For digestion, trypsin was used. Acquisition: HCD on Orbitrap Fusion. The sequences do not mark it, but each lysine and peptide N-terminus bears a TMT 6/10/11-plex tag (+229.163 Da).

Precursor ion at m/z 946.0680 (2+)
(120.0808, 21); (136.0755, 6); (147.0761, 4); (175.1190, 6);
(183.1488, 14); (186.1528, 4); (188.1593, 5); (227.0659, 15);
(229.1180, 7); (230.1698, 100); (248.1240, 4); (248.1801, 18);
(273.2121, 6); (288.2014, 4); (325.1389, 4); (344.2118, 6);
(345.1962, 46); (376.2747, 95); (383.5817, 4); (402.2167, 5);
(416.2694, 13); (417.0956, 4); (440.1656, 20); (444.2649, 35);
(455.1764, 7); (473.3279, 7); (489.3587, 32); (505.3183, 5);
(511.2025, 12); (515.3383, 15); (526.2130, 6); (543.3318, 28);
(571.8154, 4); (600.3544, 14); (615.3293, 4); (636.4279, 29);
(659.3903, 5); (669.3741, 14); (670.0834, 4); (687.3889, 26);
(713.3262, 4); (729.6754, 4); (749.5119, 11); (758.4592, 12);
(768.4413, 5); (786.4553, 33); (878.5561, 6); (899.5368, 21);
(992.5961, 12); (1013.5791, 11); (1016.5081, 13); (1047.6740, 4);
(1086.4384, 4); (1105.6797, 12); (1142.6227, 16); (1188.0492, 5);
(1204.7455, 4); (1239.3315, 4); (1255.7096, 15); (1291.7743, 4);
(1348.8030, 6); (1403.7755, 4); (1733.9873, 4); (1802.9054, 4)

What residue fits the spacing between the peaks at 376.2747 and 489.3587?
They sit 113.0840 apart, and that matches leucine or isoleucine (L/I) (residue mass 113.0841).

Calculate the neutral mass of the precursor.
Mass (neutral) 1890.121 Da, computed as (m/z − 1.00728) × 2.

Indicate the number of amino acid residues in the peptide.
Residues: 13.

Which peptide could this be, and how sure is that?
DVVGSVINEIFIK, 0.99

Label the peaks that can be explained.
y1	376.2747
y2	489.3587
y3	636.4279
y4	749.5119
y5	878.5561
y6	992.5961
y7	1105.6797
y8	1204.7455
y9	1291.7743
y10	1348.8030
b1	345.1962
b2	444.2649
b3	543.3318
b4	600.3544
b5	687.3889
b6	786.4553
b7	899.5368
b8	1013.5791
b9	1142.6227
b10	1255.7096
b5-H2O	669.3741
b6-H2O	768.4413
a2	416.2694
a3	515.3383
a5	659.3903
a6	758.4592
immonium F	120.0808
whole tag	230.1698

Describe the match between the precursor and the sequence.
That is an error of -0.9 ppm, since the calculated m/z is 946.0689.

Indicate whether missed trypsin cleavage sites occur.
No, none.